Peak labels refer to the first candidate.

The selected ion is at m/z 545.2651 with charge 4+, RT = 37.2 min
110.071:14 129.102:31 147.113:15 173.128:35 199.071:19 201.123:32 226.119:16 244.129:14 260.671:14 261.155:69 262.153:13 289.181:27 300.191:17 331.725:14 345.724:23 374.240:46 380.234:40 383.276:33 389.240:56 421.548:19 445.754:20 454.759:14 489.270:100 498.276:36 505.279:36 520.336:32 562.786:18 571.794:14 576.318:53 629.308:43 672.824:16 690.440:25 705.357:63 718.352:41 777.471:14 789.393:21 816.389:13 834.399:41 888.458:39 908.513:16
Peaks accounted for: 147.113 y1, 261.155 y2, 374.240 y3, 505.279 y4, 576.318 y5, 705.357 y6, 834.399 y7, 383.276 b3, 520.336 b4, 260.671 b4²⁺, 289.181 b5²⁺, 690.440 b6, 345.724 b6²⁺, 777.471 b7, 389.240 b7²⁺, 908.513 b8, 454.759 b8²⁺, 498.276 b9²⁺, 571.794 b10²⁺, 629.308 b11²⁺, 672.824 b12²⁺, 129.102 y1-H2O, 244.129 y2-NH3, 816.389 y7-H2O, 380.234 b7-H2O²⁺, 445.754 b8-H2O²⁺, 489.270 b9-H2O²⁺, 562.786 b10-H2O²⁺, 173.128 LS-CO internal, 201.123 LS internal, 110.071 immonium H
Putative peptide: RLIHGLSMSM[Oxidation]DSEEAMINK (confidence 0.99)
Formula: C89H152N26O31S3 | Calculated mass: 2177.0279 Da | Mass error: +1.6 ppm | Source protein: Cullin-2 (CUL2, Q13617) | Neutral mass: 2177.031 Da | Residues the ladder does not order: R1-I3

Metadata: The material is from Homo sapiens. Protease for the digest: trypsin. Fragmentation mode: HCD.